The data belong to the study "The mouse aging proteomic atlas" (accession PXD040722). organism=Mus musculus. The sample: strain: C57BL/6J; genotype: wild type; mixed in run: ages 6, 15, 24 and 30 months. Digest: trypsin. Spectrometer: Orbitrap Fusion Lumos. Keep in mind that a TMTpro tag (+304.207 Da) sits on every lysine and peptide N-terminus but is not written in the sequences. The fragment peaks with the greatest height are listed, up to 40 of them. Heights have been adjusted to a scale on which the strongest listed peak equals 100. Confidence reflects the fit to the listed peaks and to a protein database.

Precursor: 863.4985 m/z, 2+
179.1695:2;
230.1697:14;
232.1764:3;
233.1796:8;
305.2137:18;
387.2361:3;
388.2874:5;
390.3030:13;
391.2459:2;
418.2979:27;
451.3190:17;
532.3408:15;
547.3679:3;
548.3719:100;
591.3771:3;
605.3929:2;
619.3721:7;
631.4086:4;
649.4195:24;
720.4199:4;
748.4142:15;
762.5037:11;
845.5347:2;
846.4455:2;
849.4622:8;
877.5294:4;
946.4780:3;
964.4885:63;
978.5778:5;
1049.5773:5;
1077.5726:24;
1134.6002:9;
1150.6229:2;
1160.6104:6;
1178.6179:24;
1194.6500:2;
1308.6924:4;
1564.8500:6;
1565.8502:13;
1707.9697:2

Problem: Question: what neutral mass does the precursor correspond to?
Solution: Computed: 1724.982 Da. Method: (m/z − 1.00728) × 2.

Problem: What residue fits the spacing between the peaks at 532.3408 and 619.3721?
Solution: The distance between the peaks is 87.0313, which fits the residue mass of serine (S), 87.0320.

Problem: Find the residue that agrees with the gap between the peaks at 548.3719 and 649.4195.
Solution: The gap is 101.0476, which matches threonine (T), residue mass 101.0477.

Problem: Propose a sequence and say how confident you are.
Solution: LNSETDITPK
Confidence: firm

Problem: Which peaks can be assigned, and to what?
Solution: {"305.2137": "tag ion", "390.3030": "a1", "418.2979": "b1", "451.3190": "y1", "532.3408": "b2", "548.3719": "y2", "591.3771": "a3", "619.3721": "b3", "631.4086": "y3-H2O", "649.4195": "y3", "720.4199": "a4", "748.4142": "b4", "762.5037": "y4", "849.4622": "b5", "877.5294": "y5", "946.4780": "b6-H2O", "964.4885": "b6", "978.5778": "y6", "1049.5773": "a7", "1077.5726": "b7", "1150.6229": "a8", "1160.6104": "b8-H2O", "1178.6179": "b8", "1194.6500": "y8", "1308.6924": "y9"}

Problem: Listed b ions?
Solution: b1, b2, b3, b4, b5, b6, b7 and b8.

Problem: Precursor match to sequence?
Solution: Error in ppm: +1.1 (calculated m/z 863.4976).

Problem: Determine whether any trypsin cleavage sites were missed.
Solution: Missed sites: 0.